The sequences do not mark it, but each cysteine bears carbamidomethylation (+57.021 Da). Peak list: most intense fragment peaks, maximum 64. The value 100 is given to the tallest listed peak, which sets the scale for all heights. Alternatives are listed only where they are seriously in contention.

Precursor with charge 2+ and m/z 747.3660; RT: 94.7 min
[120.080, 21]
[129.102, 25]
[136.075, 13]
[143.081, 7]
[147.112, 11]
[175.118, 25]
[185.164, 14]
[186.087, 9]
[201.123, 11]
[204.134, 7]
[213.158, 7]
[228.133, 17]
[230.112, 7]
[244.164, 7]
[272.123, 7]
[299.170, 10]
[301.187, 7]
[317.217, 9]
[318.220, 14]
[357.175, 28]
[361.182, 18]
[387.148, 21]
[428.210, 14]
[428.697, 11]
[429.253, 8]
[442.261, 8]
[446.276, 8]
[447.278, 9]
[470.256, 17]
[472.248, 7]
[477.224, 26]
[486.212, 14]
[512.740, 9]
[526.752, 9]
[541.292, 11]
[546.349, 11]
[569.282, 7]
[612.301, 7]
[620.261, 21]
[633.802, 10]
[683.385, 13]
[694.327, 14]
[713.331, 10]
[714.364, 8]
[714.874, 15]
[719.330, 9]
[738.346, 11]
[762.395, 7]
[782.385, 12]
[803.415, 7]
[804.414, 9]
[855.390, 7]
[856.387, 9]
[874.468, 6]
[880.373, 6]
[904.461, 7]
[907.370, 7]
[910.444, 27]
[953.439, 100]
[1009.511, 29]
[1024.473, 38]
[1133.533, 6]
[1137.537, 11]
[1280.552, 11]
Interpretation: AGVEIAPHVGSDGER (high)
Elemental formula: C62H100N20O23; Calculated mass: 1492.7270 Da; Error: -6.4 ppm; Intensity explained: 42%; Backbone bonds with an ion: 9 of 14; Measured neutral mass: 1492.717 Da
Matched peaks: y1 at 175.12; y3 at 361.18; y6 at 620.26; y7 at 719.33; y8 at 856.39; y8 2+ at 428.70; y9 at 953.44; y9 2+ at 477.22; y10 at 1024.47; y10 2+ at 512.74; y11 2+ at 569.28; y12 2+ at 633.80; b3 at 228.13; b4 at 357.18; b5 at 470.26; b6 at 541.29; b9 at 874.47; a5 at 442.26

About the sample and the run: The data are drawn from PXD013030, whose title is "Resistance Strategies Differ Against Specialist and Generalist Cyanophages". Experimental condition: organism: Synechococcus; treatment: cyanophage infection. Proteins were digested with trypsin. Recorded with HCD fragmentation (instrument: Q Exactive).